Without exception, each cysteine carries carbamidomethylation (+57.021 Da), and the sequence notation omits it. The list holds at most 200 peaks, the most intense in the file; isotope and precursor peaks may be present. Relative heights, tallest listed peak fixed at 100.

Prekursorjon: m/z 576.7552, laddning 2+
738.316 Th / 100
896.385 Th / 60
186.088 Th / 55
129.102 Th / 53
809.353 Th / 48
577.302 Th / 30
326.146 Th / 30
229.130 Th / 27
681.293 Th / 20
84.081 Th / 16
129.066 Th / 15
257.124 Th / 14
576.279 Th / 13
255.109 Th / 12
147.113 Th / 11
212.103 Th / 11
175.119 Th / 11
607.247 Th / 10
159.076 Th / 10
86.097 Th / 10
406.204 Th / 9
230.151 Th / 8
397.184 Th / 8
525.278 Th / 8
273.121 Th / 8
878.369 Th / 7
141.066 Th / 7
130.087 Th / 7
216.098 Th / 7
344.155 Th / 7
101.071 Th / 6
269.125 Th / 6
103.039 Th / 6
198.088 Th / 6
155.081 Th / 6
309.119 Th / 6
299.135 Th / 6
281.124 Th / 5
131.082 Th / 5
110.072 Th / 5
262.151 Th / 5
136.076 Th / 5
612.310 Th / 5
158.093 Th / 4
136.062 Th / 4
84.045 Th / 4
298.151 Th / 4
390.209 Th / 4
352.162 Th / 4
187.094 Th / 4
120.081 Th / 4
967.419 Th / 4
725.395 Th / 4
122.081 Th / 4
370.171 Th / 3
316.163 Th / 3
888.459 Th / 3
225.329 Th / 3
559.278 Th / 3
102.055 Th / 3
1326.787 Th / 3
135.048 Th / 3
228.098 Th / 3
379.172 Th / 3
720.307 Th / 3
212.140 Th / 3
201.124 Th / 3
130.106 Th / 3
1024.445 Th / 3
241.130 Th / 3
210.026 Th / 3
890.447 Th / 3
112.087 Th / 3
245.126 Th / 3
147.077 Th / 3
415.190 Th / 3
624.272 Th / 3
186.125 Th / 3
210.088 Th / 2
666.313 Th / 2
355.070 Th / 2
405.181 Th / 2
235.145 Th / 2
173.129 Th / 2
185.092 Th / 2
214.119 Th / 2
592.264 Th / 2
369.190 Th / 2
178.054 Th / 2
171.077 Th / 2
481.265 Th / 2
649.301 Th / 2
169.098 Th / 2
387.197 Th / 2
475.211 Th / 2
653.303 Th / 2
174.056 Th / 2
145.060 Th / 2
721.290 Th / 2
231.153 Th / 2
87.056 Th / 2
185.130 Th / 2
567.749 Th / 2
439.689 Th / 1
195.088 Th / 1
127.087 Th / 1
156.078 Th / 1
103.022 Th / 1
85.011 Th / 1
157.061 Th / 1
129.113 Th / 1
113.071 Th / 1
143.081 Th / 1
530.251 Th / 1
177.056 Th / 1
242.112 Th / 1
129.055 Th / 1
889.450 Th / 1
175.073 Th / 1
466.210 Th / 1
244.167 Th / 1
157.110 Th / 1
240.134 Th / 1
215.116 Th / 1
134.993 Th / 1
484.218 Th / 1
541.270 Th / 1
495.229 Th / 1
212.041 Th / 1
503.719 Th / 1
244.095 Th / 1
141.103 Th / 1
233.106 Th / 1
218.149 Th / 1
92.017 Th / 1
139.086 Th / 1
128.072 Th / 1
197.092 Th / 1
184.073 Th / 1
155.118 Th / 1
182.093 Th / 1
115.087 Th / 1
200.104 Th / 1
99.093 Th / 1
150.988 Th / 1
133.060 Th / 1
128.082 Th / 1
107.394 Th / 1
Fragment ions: 101.07 a2; 112.09 R-NH3 immonium; 129.07 b2; 129.11 R immonium; 131.08 AS-CO internal; 141.07 AS-H2O internal; 145.06 GS internal; 147.08 SS-CO internal; 157.06 SS-H2O internal; 157.11 y1-H2O; 158.09 a3; 159.08 AS internal; 175.07 SS internal; 175.12 y1; 186.09 b3; 198.09 GAS-H2O internal; 216.10 GAS internal; 229.13 a4; 245.13 y2-NH3; 257.12 b4; 262.15 y2; 273.12 GGAS internal; 316.16 a5; 326.15 b5-H2O; 344.16 b5; 387.20 a6; 397.18 b6-H2O; 405.18 y8++; 406.20 y4; 415.19 b6; 439.69 y9-H2O++; 475.21 y10-H2O++; 484.22 y10++; 503.72 y11-H2O++; 567.75 parent-H2O++; 607.25 y5-NH3; 624.27 y5; 681.29 y6; 720.31 y7-H2O; 721.29 y7-NH3; 738.32 y7; 809.35 y8; 878.37 y9-H2O; 896.39 y9; 967.42 y10; 1024.45 y11
Best hit: AGGASAGGW(+31.99)GSSR
Confidence: fairly high
Modified residues: dioxidation on W9 | Formula: C45H69N17O19 | Intensity explained: 57% | Observed mass: 1151.496 Da | Residues the ladder does not order: A1-G2, G10-S11

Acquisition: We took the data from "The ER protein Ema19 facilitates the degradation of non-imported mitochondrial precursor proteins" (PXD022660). The study's record names Chlamydomonas reinhardtii and Saccharomyces cerevisiae. Recorded for this sample: material: cell lysate; medium: full medium with 2% glucose; extract: GFP-Trap co-immunoprecipitation, on-bead tryptic digest. Protease: trypsin. Mass spectrometer used: Q Exactive HF. Fragment m/z values are singly charged equivalents where a charge could be assigned, and as recorded otherwise.